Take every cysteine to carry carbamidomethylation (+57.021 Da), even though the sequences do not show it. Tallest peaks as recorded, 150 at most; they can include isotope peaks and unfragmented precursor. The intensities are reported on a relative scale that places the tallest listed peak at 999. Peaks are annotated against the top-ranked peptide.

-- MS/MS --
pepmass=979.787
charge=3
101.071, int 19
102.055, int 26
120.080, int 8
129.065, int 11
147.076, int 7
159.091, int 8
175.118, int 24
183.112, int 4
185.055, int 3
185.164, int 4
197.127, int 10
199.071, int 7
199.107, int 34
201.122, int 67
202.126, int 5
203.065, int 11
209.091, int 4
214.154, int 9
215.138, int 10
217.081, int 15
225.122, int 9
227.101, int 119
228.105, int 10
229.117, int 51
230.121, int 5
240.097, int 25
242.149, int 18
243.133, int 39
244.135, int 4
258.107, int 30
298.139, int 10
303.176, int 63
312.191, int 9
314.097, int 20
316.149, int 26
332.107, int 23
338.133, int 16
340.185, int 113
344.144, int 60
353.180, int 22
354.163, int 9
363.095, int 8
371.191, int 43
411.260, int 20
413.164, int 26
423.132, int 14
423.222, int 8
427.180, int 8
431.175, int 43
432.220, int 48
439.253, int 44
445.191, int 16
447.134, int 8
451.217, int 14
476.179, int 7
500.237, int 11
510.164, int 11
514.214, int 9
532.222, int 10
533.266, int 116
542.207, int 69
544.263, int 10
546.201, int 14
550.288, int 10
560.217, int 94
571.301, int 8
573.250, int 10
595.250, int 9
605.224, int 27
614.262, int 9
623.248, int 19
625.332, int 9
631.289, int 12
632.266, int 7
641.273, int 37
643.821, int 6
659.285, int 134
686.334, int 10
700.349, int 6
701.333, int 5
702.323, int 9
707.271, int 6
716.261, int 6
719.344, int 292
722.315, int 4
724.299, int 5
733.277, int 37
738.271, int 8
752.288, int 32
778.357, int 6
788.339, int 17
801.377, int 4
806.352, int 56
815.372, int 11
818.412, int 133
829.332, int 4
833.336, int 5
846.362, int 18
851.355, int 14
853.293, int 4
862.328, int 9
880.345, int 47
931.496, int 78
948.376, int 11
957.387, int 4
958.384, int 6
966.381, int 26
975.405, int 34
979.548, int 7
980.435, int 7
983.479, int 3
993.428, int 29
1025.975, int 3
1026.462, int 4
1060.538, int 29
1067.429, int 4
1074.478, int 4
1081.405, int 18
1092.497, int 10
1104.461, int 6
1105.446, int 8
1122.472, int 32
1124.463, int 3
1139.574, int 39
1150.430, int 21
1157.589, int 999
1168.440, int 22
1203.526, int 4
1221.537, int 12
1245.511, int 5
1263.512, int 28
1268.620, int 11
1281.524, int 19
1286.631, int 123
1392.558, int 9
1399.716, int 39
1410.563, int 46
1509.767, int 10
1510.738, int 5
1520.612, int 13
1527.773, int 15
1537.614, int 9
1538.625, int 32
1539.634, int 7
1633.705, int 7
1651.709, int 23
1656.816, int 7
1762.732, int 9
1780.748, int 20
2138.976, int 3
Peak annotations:
y1 175.118
y2 303.176
y3 432.220
y4 533.266
y5 719.344
y6 818.412
y7 931.496
y8 1060.538
y9 1157.589
y10 1286.631
y10^2 643.821
y11 1399.716
y12 1527.773
y13 1656.816
b2 229.117
b3 344.144
b4 431.175
b5 560.217
b6 659.285
b7 806.352
b8 966.381
b9 1081.405
b10 1168.440
b11 1281.524
b12 1410.563
b13 1538.625
b14 1651.709
b15 1780.748
y5-H2O 701.333
y5-NH3 702.323
y9-H2O 1139.574
y10-H2O 1268.620
y12-H2O 1509.767
y12-NH3 1510.738
b4-H2O 413.164
b5-H2O 542.207
b6-H2O 641.273
b7-H2O 788.339
b8-H2O 948.376
b10-H2O 1150.430
b11-H2O 1263.512
b12-H2O 1392.558
b13-H2O 1520.612
b14-H2O 1633.705
b15-H2O 1762.732
a2 201.122
a3 316.149
a5 532.222
a6 631.289
a7 778.357
DS-H2O internal 185.055
SE-H2O internal 199.071
EP-CO internal 199.107
DS internal 203.065
EP-H2O internal 209.091
QL-CO internal 214.154
LE-CO internal 215.138
SE internal 217.081
LE-H2O internal 225.122
EP internal 227.101
EQ-H2O internal 240.097
QL internal 242.149
LE internal 243.133
EQ internal 258.107
DSE-H2O internal 314.097
DSE internal 332.107
LEP internal 340.185
LEQ-H2O internal 353.180
CDS internal 363.095
LEQ internal 371.191
FCD internal 423.132
PELV internal 439.253
LDSE internal 445.191
CDSL internal 476.179
EQLE internal 500.237
FCDS internal 510.164
PELVW internal 625.332
Imm-Q 101.071
Imm-E 102.055
Imm-F 120.080
Imm-W 159.091
a2 13C 202.126
EP internal 13C 228.105
b2 13C 230.121
LE internal 13C 244.135
b13 13C 1539.634
Candidate peptides: {"DLDSEVFCDSLEQLEPELVWTEQR": "99%"}
PTMs: only the fixed ones
Molecular formula: C127H193N31O47S
Calculated monoisotopic mass: 2936.3386 Da
Intensity explained: 85%
Organism: Homo sapiens

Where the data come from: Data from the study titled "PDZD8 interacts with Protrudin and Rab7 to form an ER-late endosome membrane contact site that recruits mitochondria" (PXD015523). The analysed material came from Homo sapiens. Sample conditions: strain: HCT116; material: cells; treatment: DSP crosslinking; extract: immunoprecipitation, on-bead tryptic digest. Proteins were subjected to digestion with trypsin. The mass spectrometer used for acquisition was Q Exactive Plus. Multiply charged fragments may be listed at their singly charged m/z, since the data were charge-deconvoluted.